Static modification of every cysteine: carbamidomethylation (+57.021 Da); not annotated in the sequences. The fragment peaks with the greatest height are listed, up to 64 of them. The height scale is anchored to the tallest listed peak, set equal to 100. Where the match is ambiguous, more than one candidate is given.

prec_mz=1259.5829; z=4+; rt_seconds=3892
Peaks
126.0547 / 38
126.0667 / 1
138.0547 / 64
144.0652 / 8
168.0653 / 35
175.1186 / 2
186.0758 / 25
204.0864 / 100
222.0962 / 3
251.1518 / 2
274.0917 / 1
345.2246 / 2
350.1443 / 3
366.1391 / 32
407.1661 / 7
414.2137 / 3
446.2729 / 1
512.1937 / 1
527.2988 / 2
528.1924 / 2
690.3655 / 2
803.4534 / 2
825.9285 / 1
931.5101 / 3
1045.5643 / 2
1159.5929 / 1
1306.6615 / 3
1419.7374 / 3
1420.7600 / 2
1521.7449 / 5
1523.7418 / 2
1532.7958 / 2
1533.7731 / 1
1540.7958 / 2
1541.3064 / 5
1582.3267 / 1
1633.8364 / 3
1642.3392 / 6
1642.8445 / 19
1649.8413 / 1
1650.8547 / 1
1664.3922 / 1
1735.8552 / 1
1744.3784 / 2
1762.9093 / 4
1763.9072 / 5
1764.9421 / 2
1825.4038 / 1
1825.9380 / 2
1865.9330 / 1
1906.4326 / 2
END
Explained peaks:
m/z 204.09: ox HexNAc
m/z 138.05: ox HexNAc fragment
m/z 168.07: ox HexNAc-2H2O
m/z 366.14: ox HexHexNAc
m/z 186.08: ox HexNAc-H2O
m/z 1642.84: Y1^2 iso1
m/z 144.07: ox HexNAc fragment
m/z 1642.34: Y1^2
m/z 1541.31: Y0^2 iso1
m/z 1763.91: b14 iso1
m/z 1762.91: b14
m/z 1419.74: b11
m/z 1306.66: b10
m/z 931.51: b7
m/z 414.21: b3
m/z 690.37: b5
m/z 1540.80: Y0^2
m/z 175.12: y1
m/z 528.19: ox Hex2HexNAc
m/z 803.45: b6
m/z 527.30: b4
m/z 251.15: b2
m/z 1045.56: b8
m/z 345.22: y3
m/z 274.09: ox NeuAc-H2O
m/z 1650.85: b13 iso1
m/z 1159.59: b9
m/z 1649.84: b13
m/z 446.27: y4
Peptide: IHYLYLQNNFITELPVESFQNATGLR with an N-glycan of about 1955 Da, composition not settled, probability 90%

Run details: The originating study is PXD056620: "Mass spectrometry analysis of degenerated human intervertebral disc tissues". The sample is from Homo sapiens. Conditions of this sample: material: intervertebral disc; clinical group: degenerative disc disease. The sample was digested using trypsin. The mass spectrometer used was Q Exactive HF, with HCD as the fragmentation method.